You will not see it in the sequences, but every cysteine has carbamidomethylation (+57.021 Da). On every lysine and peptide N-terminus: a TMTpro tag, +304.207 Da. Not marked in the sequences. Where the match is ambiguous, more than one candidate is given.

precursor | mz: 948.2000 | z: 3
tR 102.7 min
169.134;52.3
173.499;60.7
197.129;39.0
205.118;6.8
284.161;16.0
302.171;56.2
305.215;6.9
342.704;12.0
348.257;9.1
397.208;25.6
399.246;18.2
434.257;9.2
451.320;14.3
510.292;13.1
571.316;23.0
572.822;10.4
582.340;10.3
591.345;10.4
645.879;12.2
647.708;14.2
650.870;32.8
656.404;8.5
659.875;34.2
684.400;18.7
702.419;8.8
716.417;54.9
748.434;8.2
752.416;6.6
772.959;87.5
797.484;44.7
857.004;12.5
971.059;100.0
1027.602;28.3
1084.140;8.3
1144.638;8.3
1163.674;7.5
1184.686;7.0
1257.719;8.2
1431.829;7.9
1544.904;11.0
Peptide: EHILPSLSHLLPALDLLEASSPVS
Probability: 99%
Alternatives: none close
PTMs: only the fixed ones | Elemental formula: C123[13C]7H213N29[15N]2O39 | Calculated monoisotopic mass: 2841.5813 Da | Precursor mass error: -1.1 ppm | Intensity explained: 82% | Backbone bonds with an ion: 14 of 23 | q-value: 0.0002 | Protein: Haloacid dehalogenase-like hydrolase domain-containing protein 3 (Hdhd3, A6J7V3) | Location: 228-251 | Taxon: Rattus norvegicus | Order taken from the database: P5-S8, P12-A13, L14-D15, E18-S21, V23-S24
Fragment ions:
205.118 → y2
302.171 → y3
434.257 → b1
571.316 → b2
684.400 → b3
342.704 → b3^2
797.484 → b4
399.246 → b4^2
591.345 → b8^2
659.875 → b9^2
1431.829 → b10
716.417 → b10^2
1544.904 → b11
772.959 → b11^2
857.004 → b13^2
971.059 → b15^2
1027.602 → b16^2
1084.140 → b17^2
284.161 → y3-H2O
1163.674 → b8-H2O
582.340 → b8-H2O^2
650.870 → b9-H2O^2
656.404 → a3
169.134 → int. PV-CO
197.129 → int. PV
397.208 → int. PALD
510.292 → int. PALDL
305.215 → whole tag

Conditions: Taxon: Rattus norvegicus. The sample: material: whole brain. The protease used was trypsin. Data were collected with HCD fragmentation on Orbitrap Fusion.